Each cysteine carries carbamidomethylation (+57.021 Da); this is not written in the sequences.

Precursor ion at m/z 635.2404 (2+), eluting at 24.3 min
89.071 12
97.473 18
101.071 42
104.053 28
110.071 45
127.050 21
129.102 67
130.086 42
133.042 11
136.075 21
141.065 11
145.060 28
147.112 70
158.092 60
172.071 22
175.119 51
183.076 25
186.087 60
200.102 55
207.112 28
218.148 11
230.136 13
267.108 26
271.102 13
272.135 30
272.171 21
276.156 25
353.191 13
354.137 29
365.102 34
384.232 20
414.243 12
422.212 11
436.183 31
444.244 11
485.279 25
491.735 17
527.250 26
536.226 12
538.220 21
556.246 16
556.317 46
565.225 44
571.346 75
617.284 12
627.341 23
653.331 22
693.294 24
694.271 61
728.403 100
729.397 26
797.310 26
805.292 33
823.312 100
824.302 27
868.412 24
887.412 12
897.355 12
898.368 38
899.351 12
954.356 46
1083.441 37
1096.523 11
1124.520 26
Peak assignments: y1 (147.112); y2 (276.156); y3 (436.183); y4 (565.225); y5 (694.271); y6 (823.312); y7 (954.356); b2 (145.060); y1-H2O (129.102); y1-NH3 (130.086); y6-H2O (805.292); b2-H2O (127.050); imm. M (104.053); imm. C(cam) (133.042)
Sequence: GSGNMEEECEK
P(correct): 99%
Alternatives: none close
PTMs: only the fixed ones; Theoretical neutral mass: 1268.4649 Da; Mass error: +1.0 ppm; Matched intensity: 31%; Bond coverage: 8 of 10; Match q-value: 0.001; Protein: GDNF family receptor alpha-2 (Gfra2, O08842)

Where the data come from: Sample: Mus musculus. The sample: genotype: wild type. Proteins were proteolysed with trypsin. Instrument = Q Exactive Plus; fragmentation = HCD.